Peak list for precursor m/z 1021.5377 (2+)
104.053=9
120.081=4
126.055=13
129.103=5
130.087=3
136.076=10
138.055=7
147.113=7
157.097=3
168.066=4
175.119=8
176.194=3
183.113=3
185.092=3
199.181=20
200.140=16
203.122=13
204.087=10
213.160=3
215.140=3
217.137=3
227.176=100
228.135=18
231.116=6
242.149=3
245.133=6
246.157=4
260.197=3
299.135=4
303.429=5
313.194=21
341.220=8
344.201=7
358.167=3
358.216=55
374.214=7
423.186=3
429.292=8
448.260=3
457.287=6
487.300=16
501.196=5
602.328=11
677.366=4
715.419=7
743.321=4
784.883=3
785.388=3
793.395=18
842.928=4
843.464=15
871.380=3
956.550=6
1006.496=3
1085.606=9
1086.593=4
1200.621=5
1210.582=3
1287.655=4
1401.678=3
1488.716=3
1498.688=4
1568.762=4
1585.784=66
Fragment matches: 175.12 = y1, 246.16 = y2, 374.21 = y3, 487.30 = y4, 602.33 = y5, 715.42 = y6, 843.46 = y7, 956.55 = y8, 1085.61 = y9, 1200.62 = y10, 1287.66 = y11, 1488.72 = y13, 1585.78 = y14, 793.40 = y14^2, 842.93 = y15^2, 227.18 = b2, 358.22 = b3, 457.29 = b4, 1568.76 = y14-17, 784.88 = y14-17^2, 199.18 = a2, 429.29 = a4, 157.10 = internal PS-28, 185.09 = internal PS, 203.12 = internal MV-28, 217.14 = internal LM-28, 231.12 = internal MV, 242.15 = internal IQ, 245.13 = internal LM, 299.14 = internal PSN, 344.20 = internal LMV, 501.20 = internal PSNSD, 104.05 = immonium M, 785.39 = y14-17^2 13C
Top candidate: ILMVPSNSDEIQLDIQAR, secure, 99%
PTMs: none
Molecular formula: C87H148N24O30S
Precursor error: +4.6 ppm
Backbone bonds with an ion: 15 of 17
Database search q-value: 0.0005
Termini: one end was not made by the enzyme
Stretches of unproven order: S6-N7

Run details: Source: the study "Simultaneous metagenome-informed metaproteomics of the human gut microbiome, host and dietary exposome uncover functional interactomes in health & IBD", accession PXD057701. The study covers Homo sapiens and Mus musculus. Proteins were proteolysed with trypsin. The method of fragmentation was HCD.